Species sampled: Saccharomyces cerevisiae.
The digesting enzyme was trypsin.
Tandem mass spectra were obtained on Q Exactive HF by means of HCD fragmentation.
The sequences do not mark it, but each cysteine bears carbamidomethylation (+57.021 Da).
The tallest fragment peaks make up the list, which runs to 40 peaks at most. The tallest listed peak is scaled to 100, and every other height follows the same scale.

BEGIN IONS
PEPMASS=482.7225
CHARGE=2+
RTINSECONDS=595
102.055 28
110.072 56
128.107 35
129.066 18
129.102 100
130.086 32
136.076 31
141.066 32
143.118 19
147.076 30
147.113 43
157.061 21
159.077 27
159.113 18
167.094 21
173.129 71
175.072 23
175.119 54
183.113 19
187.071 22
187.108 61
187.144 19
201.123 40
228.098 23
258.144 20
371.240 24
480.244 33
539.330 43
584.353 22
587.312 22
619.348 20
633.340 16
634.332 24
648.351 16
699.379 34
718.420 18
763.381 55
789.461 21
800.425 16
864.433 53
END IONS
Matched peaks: {"y1-H2O+": 129.102, "y1-NH3+": 130.086, "y1+": 147.113, "a2+": 159.077, "b2+": 187.071, "y2-NH3+": 258.144, "y5+": 634.332}
Proposed sequence: ADGSMDLQK
Certainty: 90%
Modifications: none | Elemental formula: C38H65N11O16S | Precursor mass error: -2.8 ppm | Matched intensity: 21% | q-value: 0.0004 | Precursor neutral mass: 963.430 Da